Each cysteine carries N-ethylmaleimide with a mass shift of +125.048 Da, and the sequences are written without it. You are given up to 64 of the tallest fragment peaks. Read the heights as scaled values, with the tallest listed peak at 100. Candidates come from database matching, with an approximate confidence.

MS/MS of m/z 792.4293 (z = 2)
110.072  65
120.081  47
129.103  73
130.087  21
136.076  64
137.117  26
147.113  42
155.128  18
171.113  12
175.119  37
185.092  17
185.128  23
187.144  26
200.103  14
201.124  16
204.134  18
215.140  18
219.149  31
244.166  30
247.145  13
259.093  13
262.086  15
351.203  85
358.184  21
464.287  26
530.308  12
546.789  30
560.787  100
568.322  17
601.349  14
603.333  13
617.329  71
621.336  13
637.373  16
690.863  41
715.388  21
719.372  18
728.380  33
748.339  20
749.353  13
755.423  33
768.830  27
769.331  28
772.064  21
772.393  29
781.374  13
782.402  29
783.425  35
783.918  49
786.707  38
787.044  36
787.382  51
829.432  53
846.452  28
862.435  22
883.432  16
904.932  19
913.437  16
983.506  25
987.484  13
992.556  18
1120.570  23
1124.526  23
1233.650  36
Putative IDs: {"SRNPLFNPGHIFGK": 0.99}
PTMs: none
Calculated monoisotopic mass: 1582.8368 Da
Mass error: +4.5 ppm
Intensity explained: 50%
Protein match: Complex I assembly factor Egm, mitochondrial (Egm, Q5U117)
Location: 475-488
Order not shown by the fragments: S1-N3, P4-L5, P8-G9
Fragment assignments:
110.072  65 imm. H
120.081  47 imm. F
129.103  73 y1-18
130.087  21 y1-17
136.076  64 unassigned
137.117  26 unassigned
147.113  42 y1
155.128  18 unassigned
171.113  12 unassigned
175.119  37 unassigned
185.092  17 unassigned
185.128  23 unassigned
187.144  26 unassigned
200.103  14 unassigned
201.124  16 unassigned
204.134  18 y2
215.140  18 unassigned
219.149  31 unassigned
244.166  30 unassigned
247.145  13 unassigned
259.093  13 unassigned
262.086  15 unassigned
351.203  85 y3
358.184  21 b3
464.287  26 y4
530.308  12 unassigned
546.789  30 unassigned
560.787  100 b10^2+
568.322  17 b5
601.349  14 y5
603.333  13 unassigned
617.329  71 b11^2+
621.336  13 unassigned
637.373  16 unassigned
690.863  41 b12^2+
715.388  21 b6
719.372  18 b13^2+
728.380  33 unassigned
748.339  20 unassigned
749.353  13 unassigned
755.423  33 y7
768.830  27 unassigned
769.331  28 unassigned
772.064  21 unassigned
772.393  29 unassigned
781.374  13 unassigned
782.402  29 unassigned
783.425  35 p-18^2+
783.918  49 p-17^2+
786.707  38 unassigned
787.044  36 unassigned
787.382  51 unassigned
829.432  53 b7
846.452  28 unassigned
862.435  22 unassigned
883.432  16 unassigned
904.932  19 unassigned
913.437  16 unassigned
983.506  25 b9
987.484  13 unassigned
992.556  18 unassigned
1120.570  23 b10
1124.526  23 unassigned
1233.650  36 b11

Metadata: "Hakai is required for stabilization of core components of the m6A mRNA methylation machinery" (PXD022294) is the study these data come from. This sample is of Drosophila melanogaster origin. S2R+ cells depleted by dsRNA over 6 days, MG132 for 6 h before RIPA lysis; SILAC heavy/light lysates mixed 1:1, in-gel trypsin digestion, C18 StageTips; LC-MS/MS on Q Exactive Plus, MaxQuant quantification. Sample details: strain: S2R+; material: cells; silac mix: Hakai knockdown (heavy) vs lacZ control knockdown (light), forward. The sample was digested using trypsin. Spectra were acquired by HCD fragmentation; the instrument was Q Exactive Plus.